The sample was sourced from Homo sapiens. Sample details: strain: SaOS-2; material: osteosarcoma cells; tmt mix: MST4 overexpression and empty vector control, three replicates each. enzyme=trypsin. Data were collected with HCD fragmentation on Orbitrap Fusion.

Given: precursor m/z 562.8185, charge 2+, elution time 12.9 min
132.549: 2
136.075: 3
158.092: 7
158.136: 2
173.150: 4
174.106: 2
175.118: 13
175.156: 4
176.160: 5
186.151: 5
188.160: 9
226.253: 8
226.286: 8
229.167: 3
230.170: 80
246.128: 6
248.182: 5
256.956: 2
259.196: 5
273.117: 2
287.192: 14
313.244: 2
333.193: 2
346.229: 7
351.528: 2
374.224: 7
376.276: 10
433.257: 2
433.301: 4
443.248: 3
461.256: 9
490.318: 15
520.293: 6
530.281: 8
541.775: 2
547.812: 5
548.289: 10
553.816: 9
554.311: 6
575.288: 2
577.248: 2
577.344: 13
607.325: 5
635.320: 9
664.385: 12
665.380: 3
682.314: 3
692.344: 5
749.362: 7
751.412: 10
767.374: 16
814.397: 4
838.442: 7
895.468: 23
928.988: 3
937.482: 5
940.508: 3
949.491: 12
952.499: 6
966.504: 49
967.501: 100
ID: [TMT6plex]-GSSSSGGK[TMT6plex] - 0.99
Chemical formula: C40[13C]8H83N11[15N]2O17
Calculated monoisotopic mass: 1123.6239 Da
Precursor error: -1.3 ppm
Bonds covered: 7 of 7
Source protein: Death domain-associated protein 6 (DAXX, Q9UER7)
Residues: 49-56
Species: Homo sapiens
Measured neutral mass: 1123.622 Da
Marked peaks:
376.28 y1 +K[TMT6plex]
433.30 y2 +G
490.32 y3 +G
577.34 y4 +S
664.39 y5 +S
751.41 y6 +S
838.44 y7 +S
287.19 b1 +[TMT6plex]-G
374.22 b2 +S
461.26 b3 +S
548.29 b4 +S
635.32 b5 +S
692.34 b6 +G
749.36 b7 +G
443.25 b3-H2O
530.28 b4-H2O
259.20 a1
346.23 a2
433.26 a3
520.29 a4
607.33 a5
553.82 precursor-H2O++
554.31 precursor-NH3++
230.17 tag ion